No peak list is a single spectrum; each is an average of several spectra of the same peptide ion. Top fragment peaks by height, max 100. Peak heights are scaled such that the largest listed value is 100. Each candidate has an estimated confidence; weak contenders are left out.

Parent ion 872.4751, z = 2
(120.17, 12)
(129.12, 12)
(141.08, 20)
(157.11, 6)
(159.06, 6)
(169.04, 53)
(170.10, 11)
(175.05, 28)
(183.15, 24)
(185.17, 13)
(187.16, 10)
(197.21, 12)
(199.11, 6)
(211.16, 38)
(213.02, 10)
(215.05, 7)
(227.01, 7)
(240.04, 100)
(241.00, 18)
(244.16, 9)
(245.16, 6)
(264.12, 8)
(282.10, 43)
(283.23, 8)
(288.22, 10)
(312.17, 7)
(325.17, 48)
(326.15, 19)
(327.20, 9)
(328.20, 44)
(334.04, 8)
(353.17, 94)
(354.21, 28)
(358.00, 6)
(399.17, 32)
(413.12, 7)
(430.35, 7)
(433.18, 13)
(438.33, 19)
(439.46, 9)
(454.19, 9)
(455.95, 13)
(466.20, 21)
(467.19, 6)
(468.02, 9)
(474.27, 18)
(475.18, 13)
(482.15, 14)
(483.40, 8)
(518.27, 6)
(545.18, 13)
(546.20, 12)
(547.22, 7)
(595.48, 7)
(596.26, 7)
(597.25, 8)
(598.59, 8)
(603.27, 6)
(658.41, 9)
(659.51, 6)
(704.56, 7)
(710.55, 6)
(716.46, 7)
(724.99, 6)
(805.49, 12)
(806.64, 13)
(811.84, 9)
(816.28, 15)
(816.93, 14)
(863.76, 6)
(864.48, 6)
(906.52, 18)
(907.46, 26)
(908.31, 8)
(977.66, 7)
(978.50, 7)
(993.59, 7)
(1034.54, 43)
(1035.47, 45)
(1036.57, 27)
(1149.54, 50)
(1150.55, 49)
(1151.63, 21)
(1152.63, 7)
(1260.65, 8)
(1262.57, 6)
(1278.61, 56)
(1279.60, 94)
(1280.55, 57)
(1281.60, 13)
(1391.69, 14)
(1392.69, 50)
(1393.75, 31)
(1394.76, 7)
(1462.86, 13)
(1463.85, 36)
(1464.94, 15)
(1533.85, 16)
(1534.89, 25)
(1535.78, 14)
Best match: LPAAIEDGATFLAWLR
Confidence: very high
PTMs: none
Elemental formula: C82H126N20O22
Order taken from the database: L1-P2
Interpreted peaks:
353.17  b_4
1278.61  y_11
1149.54  y_10
325.17  a_4
1034.54  y_9
282.10  b_3
211.16  b_2
354.21  b_4 13C
175.05  y_1
183.15  a_2
466.20  b_5
438.33  a_5
906.52  y_7
474.27  y_3
1533.85  y_14
1391.69  y_12
1462.86  y_13
545.18  y_4
120.17  Imm-F
805.49  y_6
288.22  y_2
658.41  y_5
264.12  b_3-H2O
1260.65  y_11-H2O
977.66  y_8
595.48  b_6
157.11  y_1-H2O
159.06  Imm-W
467.19  b_5 13C

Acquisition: Taxon: Zea mays. Fragmentation type: HCD. The fragment scans are low resolution (about ±0.5 m/z).